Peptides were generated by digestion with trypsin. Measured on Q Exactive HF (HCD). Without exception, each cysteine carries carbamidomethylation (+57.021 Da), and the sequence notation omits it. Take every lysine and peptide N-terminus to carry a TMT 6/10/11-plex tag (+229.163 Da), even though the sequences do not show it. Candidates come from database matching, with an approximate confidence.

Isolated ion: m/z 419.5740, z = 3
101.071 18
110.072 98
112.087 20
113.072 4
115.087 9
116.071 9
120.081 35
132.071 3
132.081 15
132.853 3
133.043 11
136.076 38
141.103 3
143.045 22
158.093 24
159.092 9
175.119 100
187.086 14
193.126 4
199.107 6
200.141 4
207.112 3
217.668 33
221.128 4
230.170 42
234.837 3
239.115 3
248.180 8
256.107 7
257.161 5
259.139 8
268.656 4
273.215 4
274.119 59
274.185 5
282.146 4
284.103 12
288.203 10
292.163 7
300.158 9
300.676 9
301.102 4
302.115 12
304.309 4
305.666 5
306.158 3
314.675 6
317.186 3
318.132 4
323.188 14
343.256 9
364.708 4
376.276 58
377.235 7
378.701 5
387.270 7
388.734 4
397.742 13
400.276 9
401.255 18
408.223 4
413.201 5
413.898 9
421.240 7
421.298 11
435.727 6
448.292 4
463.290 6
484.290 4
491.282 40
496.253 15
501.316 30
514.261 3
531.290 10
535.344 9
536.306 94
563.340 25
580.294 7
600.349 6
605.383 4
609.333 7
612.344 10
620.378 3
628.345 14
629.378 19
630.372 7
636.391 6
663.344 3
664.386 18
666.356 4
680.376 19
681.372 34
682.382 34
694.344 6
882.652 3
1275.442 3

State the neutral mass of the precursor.
It is 1255.700 Da, since (m/z − 1.00728) × 3 gives that value.

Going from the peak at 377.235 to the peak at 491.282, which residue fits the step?
That is a gap of 114.047, so it matches asparagine (N) (residue mass 114.043).

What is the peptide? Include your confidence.
1. FNHQNIVR, probability 99%

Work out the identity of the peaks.
immonium Q at 101.071 | immonium H at 110.072 | immonium R-NH3 at 112.087 | immonium F at 120.081 | y(1)-NH3 at 158.093 | y(1) at 175.119 | tag ion at 230.170 | y(2)-NH3 at 257.161 | y(2) at 274.185 | b(3)-H2O++ at 305.666 | b(3)-NH3++ at 306.158 | b(3)++ at 314.675 | b(1) at 377.235 | b(4)++ at 378.701 | y(3) at 387.270 | parent-NH3+++ at 413.898 | b(5)++ at 435.727 | a(2) at 463.290 | y(4)-NH3 at 484.290 | b(2) at 491.282 | y(4) at 501.316 | a(3) at 600.349 | y(5)-NH3 at 612.344 | b(3) at 628.345 | y(5) at 629.378

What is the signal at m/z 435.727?
m/z 435.727 corresponds to b(5)++, i.e. the first 5 residues (FNHQN), charge 2+.

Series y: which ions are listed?
y1, y2, y3, y4 and y5.